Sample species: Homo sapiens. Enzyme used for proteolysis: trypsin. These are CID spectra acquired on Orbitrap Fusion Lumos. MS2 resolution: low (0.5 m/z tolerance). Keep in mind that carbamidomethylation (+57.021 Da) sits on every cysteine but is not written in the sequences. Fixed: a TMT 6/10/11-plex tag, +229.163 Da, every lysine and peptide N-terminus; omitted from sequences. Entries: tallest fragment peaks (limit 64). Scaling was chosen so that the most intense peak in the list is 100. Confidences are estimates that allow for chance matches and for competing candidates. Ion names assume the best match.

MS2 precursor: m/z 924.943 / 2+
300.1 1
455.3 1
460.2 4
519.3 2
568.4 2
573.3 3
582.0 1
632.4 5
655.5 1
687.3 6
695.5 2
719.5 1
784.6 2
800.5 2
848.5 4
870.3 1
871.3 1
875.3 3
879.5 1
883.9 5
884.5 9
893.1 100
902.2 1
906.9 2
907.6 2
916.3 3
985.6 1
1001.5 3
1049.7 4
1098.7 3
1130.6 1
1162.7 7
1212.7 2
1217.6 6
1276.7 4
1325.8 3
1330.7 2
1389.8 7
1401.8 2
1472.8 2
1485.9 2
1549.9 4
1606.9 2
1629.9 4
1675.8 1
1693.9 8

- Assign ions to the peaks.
  y4 at 460.2, b3 at 519.3, y5 at 573.3, b4 at 632.4, y6 at 687.3, b5 at 719.5, b6 at 848.5, prec-H2O++ at 916.3, y9 at 1001.5, b8 at 1049.7, b9 at 1162.7, y11 at 1217.6, b10 at 1276.7, y12 at 1330.7, b11 at 1389.8, y14 at 1472.8, b12 at 1549.9, b13 at 1606.9, b14-H2O at 1675.8, b14 at 1693.9

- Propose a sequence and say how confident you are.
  {"M(+15.99)AAISESNINLCGSH": "very high"}